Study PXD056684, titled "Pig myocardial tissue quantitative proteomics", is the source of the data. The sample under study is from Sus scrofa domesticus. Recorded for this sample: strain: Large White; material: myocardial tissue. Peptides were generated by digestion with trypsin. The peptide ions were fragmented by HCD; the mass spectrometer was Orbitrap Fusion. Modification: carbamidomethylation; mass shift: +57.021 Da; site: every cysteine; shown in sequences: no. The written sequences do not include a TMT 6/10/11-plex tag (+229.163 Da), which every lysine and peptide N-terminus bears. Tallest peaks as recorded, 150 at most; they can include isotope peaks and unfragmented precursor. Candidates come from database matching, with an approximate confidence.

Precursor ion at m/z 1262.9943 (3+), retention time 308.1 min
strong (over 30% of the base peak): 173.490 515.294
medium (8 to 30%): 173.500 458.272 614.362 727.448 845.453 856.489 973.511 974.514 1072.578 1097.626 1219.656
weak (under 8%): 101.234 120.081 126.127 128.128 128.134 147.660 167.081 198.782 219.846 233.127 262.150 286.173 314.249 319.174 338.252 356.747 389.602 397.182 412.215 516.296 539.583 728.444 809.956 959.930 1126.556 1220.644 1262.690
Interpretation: GQLTTDQVFPYPSVLNEDQTQVLQELVGPVSR, 0.90
Mods: only the fixed ones
Share of listed intensity explained: 47%
Observed mass: 3785.961 Da
Order taken from the database: G1-D6, P10-V22, L23-Q24, P29-V30, S31-R32
Assigned peaks: y5 = 515.294, b8 = 1072.578, b7 = 973.511, b6 = 845.453, b7+i = 974.514, b9 = 1219.656, y4 = 458.272, y7 = 727.448, y8 = 856.489, y6 = 614.362, y10 = 1097.626, y2 = 262.150, y5+i = 516.296, F immonium = 120.081, reporter = 126.127, reporter = 128.128, reporter = 128.134